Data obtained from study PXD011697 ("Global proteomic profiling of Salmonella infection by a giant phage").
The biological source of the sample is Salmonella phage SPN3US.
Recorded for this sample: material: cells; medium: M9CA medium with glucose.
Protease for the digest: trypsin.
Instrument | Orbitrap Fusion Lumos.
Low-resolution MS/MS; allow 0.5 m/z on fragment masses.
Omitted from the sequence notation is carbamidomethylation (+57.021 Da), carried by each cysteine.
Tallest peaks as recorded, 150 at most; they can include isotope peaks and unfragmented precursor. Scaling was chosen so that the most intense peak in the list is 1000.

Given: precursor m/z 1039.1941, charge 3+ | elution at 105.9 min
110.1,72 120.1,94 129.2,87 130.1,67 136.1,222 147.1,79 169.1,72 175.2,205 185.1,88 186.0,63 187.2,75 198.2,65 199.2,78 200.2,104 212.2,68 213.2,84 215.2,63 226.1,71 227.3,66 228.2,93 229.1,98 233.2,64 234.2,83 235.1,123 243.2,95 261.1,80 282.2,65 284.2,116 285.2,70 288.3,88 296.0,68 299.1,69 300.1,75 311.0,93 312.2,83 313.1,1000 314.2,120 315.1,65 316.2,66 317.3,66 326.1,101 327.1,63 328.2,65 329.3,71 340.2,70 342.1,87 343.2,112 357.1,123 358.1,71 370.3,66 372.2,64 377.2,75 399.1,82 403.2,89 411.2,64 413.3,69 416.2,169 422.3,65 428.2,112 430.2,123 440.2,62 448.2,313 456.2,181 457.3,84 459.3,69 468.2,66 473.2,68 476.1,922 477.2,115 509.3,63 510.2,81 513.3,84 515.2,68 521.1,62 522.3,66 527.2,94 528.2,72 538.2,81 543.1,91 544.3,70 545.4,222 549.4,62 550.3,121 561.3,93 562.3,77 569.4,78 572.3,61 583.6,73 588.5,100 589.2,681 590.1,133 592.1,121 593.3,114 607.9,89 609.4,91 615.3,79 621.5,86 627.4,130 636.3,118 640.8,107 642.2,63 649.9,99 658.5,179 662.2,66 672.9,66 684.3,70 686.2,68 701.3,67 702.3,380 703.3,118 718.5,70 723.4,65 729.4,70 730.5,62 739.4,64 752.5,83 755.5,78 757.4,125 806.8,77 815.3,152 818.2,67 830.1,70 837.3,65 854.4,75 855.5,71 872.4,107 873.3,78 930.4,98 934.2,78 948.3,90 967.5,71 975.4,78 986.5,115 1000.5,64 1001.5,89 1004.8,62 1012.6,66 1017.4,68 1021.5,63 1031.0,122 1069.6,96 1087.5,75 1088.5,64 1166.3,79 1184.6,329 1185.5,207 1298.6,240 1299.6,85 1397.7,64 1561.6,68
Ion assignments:
136.1 → imm(Y)
175.2 → y1
198.2 → b2
296.0 → b3-NH3
313.1 → b3
416.2 → y3
448.2 → a4
476.1 → b4
477.2 → b4 M+1
545.4 → y4
589.2 → b5
590.1 → b5 M+1
649.9 → y11(2+)
658.5 → y5
684.3 → b6-H2O
702.3 → b6
703.3 → b6 M+1
739.4 → y6-H2O
757.4 → y6
815.3 → b7
854.4 → y7-H2O
872.4 → y7
930.4 → b8
986.5 → y8
1001.5 → b9
1069.6 → y9-H2O
1087.5 → y9
1088.5 → y9 M+1
1184.6 → y10
1185.5 → y10 M+1
1298.6 → y11
1299.6 → y11 M+1
1397.7 → y12
Candidate: [Delta:H(2)C(2)]-NGDYLILDAVNNQVYVNPTNDVIEQLR (probable)
Mods: an acetaldehyde adduct on the N-terminus | Precursor mass error: -0.6 ppm | Backbone bonds with an ion: 19 of 26 | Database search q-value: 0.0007 | Order not shown by the fragments: N1-G2, V10-Y15, Q25-L26